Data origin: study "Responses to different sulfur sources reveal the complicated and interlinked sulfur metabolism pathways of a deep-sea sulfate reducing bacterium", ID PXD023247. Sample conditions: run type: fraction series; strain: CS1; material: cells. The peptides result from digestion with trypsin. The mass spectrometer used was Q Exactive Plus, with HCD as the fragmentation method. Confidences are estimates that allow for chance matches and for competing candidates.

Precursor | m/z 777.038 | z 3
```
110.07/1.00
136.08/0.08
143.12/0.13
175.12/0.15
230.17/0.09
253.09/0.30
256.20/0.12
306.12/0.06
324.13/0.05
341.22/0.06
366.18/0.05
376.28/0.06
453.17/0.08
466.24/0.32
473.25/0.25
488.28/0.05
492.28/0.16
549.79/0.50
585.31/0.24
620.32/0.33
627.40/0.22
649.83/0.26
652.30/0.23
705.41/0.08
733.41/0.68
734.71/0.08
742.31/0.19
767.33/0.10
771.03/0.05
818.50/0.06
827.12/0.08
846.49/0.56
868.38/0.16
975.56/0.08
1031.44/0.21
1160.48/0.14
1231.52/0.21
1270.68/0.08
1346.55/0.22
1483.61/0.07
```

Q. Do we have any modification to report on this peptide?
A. Yes, report a TMT 6/10/11-plex tag on the N-terminus.

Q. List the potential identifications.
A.
  [TMT6plex]-GADFLIHDAEYTDADYQR [99%]

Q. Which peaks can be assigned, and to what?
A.
110.07 immonium H
136.08 immonium Y
175.12 y1
230.17 tag ion
253.09 internal HD
324.13 internal HDA
366.18 internal IHD
453.17 internal HDAE
466.24 y3
473.25 b3
492.28 b7++
549.79 b8++
585.31 b9++
620.32 b4
649.83 b10++
652.30 y5
705.41 a5
733.41 b5
742.31 y12++
767.33 y6
771.03 precursor-H2O+++
846.49 b6
868.38 y7
1031.44 y8
1160.48 y9
1231.52 y10
1346.55 y11
1483.61 y12

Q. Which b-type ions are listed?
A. b3, b4, b5, b6, b7, b8, b9 and b10.

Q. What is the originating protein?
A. MBL fold metallo-hydrolase (DQK91_10080, A0A6P1ZJW2), residues 195 to 212.

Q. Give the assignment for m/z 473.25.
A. At m/z 473.25: b3, corresponding to the first 3 residues (GAD), charge 1+.

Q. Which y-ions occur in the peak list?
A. y1, y3, y5, y6, y7, y8, y9, y10, y11 and y12.